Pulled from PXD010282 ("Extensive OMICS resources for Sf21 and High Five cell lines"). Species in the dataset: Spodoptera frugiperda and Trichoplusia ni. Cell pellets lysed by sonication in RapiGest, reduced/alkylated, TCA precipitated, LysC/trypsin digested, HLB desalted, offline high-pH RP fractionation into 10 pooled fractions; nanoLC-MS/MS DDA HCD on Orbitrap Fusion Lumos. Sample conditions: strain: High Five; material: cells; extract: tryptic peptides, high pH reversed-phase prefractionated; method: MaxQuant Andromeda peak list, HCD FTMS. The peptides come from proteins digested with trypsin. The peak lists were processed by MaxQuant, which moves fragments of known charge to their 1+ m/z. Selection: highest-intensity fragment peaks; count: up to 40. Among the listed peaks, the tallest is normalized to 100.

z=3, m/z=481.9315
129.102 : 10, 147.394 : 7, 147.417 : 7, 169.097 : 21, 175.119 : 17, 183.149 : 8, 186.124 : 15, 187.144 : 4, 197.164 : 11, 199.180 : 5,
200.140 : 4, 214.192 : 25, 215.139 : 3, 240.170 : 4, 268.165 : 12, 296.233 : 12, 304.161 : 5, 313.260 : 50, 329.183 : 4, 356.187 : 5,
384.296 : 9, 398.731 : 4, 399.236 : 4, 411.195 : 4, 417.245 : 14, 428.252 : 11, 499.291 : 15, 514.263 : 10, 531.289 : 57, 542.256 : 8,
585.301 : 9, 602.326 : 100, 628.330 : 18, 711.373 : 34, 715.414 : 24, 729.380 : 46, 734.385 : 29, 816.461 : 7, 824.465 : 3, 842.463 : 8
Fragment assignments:
ion	m/z
y1	175.119
y2	304.161
y3	417.245
y4	531.289
y5	602.326
y6	715.414
y7	816.461
b2	200.140
b3	329.183
b4	428.252
b5	499.291
b6	628.330
b7	729.380
b8	842.463
y3-H2O	399.236
y4-NH3	514.263
y5-NH3	585.301
b7-H2O	711.373
b7-H2O²⁺	356.187
int(TL-CO)	187.144
int(TL)	215.139
Likeliest peptide: KAEVAETLANLER
Confidence in the match: 0.99
Modifications: none
Elemental formula: C61H106N18O22
Precursor error: -0.2 ppm
Cleavages seen: 11 of 12
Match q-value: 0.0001
Neutral mass: 1442.773 Da